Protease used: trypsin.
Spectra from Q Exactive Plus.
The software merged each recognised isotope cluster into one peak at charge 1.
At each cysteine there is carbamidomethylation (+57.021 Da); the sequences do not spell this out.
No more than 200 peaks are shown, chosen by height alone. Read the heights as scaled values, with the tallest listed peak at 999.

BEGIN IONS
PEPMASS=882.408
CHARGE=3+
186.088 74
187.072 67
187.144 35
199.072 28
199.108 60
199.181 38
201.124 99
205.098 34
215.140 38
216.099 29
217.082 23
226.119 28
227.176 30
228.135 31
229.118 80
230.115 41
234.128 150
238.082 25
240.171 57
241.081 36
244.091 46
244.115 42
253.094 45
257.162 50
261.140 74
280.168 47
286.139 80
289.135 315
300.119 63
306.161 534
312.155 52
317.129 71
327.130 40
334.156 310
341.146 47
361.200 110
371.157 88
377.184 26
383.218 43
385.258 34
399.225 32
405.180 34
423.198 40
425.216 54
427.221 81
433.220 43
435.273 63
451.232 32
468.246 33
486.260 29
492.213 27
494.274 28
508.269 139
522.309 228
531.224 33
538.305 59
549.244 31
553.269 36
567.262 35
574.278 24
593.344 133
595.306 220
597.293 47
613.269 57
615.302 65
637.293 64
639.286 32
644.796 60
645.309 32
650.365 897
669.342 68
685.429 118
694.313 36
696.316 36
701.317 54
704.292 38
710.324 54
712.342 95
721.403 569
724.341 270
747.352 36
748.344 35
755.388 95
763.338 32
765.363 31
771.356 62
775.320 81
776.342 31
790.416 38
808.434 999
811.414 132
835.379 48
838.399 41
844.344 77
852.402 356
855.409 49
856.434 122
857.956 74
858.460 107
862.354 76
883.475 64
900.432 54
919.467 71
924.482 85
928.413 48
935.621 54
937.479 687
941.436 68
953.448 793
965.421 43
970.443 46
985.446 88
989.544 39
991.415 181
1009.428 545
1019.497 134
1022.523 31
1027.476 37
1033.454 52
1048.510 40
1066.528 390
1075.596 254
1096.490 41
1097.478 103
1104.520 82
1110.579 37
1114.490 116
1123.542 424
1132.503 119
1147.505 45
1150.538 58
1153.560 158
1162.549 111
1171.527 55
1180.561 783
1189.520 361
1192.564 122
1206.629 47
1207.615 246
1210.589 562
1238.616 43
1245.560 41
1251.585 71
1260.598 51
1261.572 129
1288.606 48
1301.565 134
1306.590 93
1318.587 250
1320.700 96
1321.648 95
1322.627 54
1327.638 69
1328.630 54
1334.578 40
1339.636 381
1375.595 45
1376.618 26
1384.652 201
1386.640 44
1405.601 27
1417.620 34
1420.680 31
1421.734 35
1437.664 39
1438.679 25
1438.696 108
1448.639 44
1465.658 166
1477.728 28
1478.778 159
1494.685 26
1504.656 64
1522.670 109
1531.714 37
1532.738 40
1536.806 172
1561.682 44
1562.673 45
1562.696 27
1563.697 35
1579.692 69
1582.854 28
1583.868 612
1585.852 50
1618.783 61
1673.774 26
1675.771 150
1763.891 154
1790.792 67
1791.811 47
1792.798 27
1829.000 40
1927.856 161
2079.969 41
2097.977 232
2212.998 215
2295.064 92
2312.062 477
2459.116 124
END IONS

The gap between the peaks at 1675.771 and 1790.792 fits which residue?
Observed difference: 115.021. Matching residue: aspartate (D). Residue mass: 115.027.

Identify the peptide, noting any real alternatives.
WFVDGLHDGSFGFGGEESAGASFLR
Confidence in the match: 0.99
Other candidates: nothing close

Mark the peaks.
435.273  y3
522.309  y4
593.344  y5
650.365  y6
721.403  y7
361.200  y7²⁺
808.434  y8
937.479  y9
1066.528  y10
1123.542  y11
1180.561  y12
1327.638  y13
1384.652  y14
1531.714  y15
1618.783  y16
1675.771  y17
838.399  y17²⁺
1790.792  y18
1927.856  y19
2097.977  y21
2212.998  y22
2312.062  y23
771.356  y23³⁺
2459.116  y24
334.156  b2
433.220  b3
855.409  b7
970.443  b8
1027.476  b9
1114.490  b10
1261.572  b11
1318.587  b12
1465.658  b13
1522.670  b14
1579.692  b15
790.416  y8-H2O
919.467  y9-H2O
1048.510  y10-H2O
553.269  y11-H2O²⁺
1162.549  y12-H2O
2079.969  y21-H2O
2295.064  y23-NH3
1096.490  b10-H2O
724.341  b13-H2O²⁺
1504.656  b14-H2O
1561.682  b15-H2O
306.161  a2
1437.664  a13
1494.685  a14
187.072  int. GE
199.072  int. ES-H2O
205.098  int. FG
216.099  int. SAG
217.082  int. ES
253.094  int. HD
286.139  int. DGL
423.198  int. DGLH
1438.679  a13+i
1562.673  b15-H2O+i
1562.696  b15-H2O+i
1563.697  b15-H2O+2i